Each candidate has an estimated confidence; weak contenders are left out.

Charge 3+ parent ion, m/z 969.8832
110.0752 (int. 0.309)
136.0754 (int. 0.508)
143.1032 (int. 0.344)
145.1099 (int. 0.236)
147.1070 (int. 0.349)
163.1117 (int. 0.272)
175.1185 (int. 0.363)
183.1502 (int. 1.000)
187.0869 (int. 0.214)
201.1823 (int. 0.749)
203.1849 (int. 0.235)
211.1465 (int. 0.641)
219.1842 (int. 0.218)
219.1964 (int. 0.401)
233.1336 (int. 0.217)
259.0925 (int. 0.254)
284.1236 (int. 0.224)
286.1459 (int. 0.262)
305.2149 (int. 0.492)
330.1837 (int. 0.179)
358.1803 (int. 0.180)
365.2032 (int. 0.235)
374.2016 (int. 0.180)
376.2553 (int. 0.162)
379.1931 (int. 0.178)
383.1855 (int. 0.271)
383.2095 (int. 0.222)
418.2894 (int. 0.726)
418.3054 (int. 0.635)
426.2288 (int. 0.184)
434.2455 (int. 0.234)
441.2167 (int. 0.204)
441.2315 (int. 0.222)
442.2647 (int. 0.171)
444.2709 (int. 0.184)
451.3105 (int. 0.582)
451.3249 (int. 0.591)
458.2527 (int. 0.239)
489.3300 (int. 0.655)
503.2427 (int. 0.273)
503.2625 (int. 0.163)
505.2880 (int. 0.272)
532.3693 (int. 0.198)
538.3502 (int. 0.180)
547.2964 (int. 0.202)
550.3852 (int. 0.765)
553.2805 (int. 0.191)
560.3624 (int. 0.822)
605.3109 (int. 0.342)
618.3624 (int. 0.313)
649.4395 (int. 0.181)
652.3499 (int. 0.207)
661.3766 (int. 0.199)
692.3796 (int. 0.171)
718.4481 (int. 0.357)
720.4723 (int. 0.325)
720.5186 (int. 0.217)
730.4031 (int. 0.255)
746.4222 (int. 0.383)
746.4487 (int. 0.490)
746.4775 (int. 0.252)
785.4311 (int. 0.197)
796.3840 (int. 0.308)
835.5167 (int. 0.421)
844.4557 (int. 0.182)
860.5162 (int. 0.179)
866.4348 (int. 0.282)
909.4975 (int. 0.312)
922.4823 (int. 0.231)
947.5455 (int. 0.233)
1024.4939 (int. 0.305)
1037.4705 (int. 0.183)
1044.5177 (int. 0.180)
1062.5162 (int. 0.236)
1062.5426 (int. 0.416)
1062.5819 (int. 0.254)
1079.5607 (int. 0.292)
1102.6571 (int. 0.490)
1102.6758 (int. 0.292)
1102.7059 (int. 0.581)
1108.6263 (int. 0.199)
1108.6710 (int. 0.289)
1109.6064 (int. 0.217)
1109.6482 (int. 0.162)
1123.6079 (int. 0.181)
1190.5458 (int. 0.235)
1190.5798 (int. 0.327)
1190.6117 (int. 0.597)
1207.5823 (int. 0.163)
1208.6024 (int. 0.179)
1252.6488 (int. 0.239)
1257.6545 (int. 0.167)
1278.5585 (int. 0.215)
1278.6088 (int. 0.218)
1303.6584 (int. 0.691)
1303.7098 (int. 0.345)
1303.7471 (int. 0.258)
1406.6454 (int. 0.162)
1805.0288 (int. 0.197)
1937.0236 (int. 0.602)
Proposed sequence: (itraq8)-IAAWNSDQLPIYEPGLDAVVK(itraq8) (99%)
Mods: an iTRAQ 8-plex tag on the N-terminus and an iTRAQ 8-plex tag on K21; Elemental formula: C120[13C]14H211N31[15N]2O38; Intensity explained: 22%; Bonds covered: 11 of 20; Organism: Arachis hypogaea; Order not shown by the fragments: N5-D7, P10-E13, P14-L16, D17-V19
Peak annotations:
| m/z | ion |
|---|---|
| 560.3624 | b3 |
| 550.3852 | y2 |
| 418.2894 | b1 |
| 489.3300 | b2 |
| 1190.6117 | b8 |
| 451.3249 | y1 |
| 136.0754 | immonium Y |
| 746.4487 | b4 |
| 835.5167 | y5 |
| 1062.5426 | b7 |
| 1303.7098 | b9 |
| 1102.6758 | y8 |
| 284.1236 | int(EPG) |
| 532.3693 | a3 |
Further peaks fit a co-eluting peptide: (itraq8)-EALQYVDELHQAGIDTSEFPWR, 3+, precursor 970.16. Ions: y1 175.1185, y3 458.2527, b2 505.2880, b5 909.4975, y8 1037.4705, y11 1278.6088

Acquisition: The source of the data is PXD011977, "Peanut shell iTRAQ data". In terms of species, the sample is from Arachis hypogaea. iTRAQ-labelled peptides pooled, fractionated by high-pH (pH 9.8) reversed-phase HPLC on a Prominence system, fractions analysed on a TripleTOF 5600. Conditions of this sample: run type: fraction series; material: shell; extract: high-pH reversed-phase peptide fraction; itraq channels: mixed treatment conditions. Proteolysis was carried out with trypsin. Recorded on TripleTOF 5600.